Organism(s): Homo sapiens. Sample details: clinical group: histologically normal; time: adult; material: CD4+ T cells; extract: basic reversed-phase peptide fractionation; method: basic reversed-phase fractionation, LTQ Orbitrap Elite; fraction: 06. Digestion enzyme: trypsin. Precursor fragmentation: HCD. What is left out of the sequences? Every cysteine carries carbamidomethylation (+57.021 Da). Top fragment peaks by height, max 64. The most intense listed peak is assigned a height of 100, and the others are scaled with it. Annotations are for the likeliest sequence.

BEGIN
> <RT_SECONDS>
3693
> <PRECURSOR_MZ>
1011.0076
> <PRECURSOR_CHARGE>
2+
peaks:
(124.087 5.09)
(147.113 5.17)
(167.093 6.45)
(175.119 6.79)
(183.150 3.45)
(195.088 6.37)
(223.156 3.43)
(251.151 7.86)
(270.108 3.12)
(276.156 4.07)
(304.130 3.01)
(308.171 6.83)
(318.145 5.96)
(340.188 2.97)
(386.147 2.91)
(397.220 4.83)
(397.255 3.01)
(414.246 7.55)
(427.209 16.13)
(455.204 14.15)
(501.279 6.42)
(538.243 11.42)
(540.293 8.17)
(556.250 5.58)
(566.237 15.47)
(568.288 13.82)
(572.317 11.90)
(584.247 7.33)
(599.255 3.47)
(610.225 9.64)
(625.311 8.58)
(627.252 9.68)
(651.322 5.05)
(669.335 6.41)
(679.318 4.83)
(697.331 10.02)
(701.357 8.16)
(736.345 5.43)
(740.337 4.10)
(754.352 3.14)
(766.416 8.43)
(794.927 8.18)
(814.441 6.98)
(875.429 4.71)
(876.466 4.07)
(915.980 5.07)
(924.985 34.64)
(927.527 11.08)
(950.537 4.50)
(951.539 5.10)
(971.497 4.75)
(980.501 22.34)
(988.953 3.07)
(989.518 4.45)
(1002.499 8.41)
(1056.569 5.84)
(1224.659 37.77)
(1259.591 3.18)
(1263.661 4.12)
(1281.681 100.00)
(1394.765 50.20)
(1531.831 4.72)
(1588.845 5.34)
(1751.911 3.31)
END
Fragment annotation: 1281.681 -> y13, 1394.765 -> y14, 1224.659 -> y12, 924.985 -> y18²⁺, 455.204 -> int(PYGH), 568.288 -> int(PYGHL), 572.317 -> y6, 927.527 -> y9, 627.252 -> b5, 625.311 -> int(PYGHLG), 766.416 -> y15²⁺, 1002.499 -> precursor-NH3²⁺, 794.927 -> y16²⁺, 701.357 -> y7, 251.151 -> int(HL), 414.246 -> y4, 814.441 -> y8, 308.171 -> int(GHL), 175.119 -> y1, 167.093 -> int(GH-CO), 501.279 -> y5, 195.088 -> int(GH), 318.145 -> int(PYG), 1056.569 -> y10, 1588.845 -> y16, 915.980 -> y18-H2O²⁺, 397.220 -> y4-NH3, 1531.831 -> y15, 1263.661 -> y13-H2O, 740.337 -> b6, 876.466 -> y17²⁺, 599.255 -> a5, 223.156 -> int(HL-CO), 1751.911 -> y17, 270.108 -> b2
Leading candidate: [+43.0058]-EPYGHLGPAELLEASPAAR, 0.99
Modified residues: carbamylation on the N-terminus | Explained intensity: 70% | Source protein: Ribosomal oxygenase 1 (RIOX1, Q9H6W3) | Position in protein: 95-113 | Neutral mass: 2020.001 Da | Order not fixed by the main ion series: P8-A9, P16-A18